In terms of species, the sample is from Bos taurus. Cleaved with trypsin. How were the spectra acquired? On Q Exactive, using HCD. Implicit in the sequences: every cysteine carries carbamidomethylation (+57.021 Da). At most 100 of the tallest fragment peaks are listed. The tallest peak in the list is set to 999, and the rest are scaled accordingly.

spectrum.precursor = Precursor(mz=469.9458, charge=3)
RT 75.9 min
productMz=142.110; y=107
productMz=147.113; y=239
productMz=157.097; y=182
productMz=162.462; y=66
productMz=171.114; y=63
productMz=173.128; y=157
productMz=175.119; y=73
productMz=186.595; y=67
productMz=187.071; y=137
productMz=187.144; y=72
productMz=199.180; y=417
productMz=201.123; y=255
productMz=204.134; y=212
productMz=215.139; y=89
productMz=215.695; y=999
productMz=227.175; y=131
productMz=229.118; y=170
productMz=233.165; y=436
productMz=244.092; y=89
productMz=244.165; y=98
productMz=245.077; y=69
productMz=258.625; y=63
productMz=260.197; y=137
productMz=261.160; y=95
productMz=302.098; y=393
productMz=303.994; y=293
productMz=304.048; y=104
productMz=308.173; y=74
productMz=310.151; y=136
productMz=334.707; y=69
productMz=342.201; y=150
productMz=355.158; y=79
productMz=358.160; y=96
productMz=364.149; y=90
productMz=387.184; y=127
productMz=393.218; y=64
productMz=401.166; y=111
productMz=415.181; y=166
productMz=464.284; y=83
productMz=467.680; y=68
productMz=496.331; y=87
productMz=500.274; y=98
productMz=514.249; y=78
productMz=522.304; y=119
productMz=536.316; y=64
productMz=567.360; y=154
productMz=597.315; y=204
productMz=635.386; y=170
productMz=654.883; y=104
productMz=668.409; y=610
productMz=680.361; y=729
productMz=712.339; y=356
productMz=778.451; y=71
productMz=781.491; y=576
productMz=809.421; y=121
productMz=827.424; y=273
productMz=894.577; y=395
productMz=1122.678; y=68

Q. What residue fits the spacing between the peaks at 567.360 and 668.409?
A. The gap comes to 101.049. The residue that fits is threonine (T), residue mass 101.048.

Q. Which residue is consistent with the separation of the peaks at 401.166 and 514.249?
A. The gap amounts to 113.083; the matching residue is leucine or isoleucine (L/I) at residue mass 113.084.

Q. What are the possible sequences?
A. VGEDILITAHVLK
Certainty: very strong, 99%

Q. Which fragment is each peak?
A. 147.11 y1+, 260.20 y2+, 567.36 y5+, 668.41 y6+, 334.71 y6++, 781.49 y7+, 894.58 y8+, 1122.68 y10+, 654.88 y12++, 157.10 b2+, 401.17 b4+, 514.25 b5+, 302.10 GED internal, 308.17 AHV internal, 310.15 TAH internal, 342.20 DIL internal, 358.16 EDI internal, 415.18 GEDI internal

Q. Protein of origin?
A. Acyl-coenzyme A thioesterase 13 (ACOT13, F6QGE6), residues 179 to 191.

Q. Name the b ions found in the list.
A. b2, b4 and b5.

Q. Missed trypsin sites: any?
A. Missed sites: 0.